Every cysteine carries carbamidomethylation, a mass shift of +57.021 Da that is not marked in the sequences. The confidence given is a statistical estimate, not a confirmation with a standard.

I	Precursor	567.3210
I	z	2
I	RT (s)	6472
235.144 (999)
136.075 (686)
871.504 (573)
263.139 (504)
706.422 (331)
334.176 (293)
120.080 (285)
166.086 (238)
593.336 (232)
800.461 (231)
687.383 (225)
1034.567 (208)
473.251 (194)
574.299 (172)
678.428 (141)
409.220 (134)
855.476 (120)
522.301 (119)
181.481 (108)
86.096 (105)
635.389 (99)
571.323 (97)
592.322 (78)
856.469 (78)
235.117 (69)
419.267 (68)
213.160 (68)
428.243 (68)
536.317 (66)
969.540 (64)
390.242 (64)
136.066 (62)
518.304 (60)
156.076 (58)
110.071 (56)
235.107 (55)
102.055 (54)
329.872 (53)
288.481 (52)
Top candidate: VYAILTHGIF (confident, 99%)
PTMs: none | Explained intensity: 72% | Cleavages seen: 8 of 9 | Neutral mass: 1132.627 Da | Peptide ends: one end was not made by the enzyme | Order not shown by the fragments: H7-G8
Fragment matches:
  166.09 y1
  473.25 y4
  574.30 y5
  687.38 y6
  800.46 y7
  871.50 y8
  1034.57 y9
  263.14 b2
  334.18 b3
  855.48 b8
  428.24 b8++
  235.14 a2
  235.11 internal YA
  409.22 internal LTHG
  86.10 immonium L/I
  110.07 immonium H
  120.08 immonium F
  136.08 immonium Y

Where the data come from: Sample from Homo sapiens. Conditions of this sample: strain: HEK293T; material: cells; genotype: overexpression of FLAG-tagged LARS; extract: anti-FLAG affinity purification, in-gel digest of LARS band. Proteins were cut into peptides with trypsin. Spectra were acquired on Orbitrap Eclipse.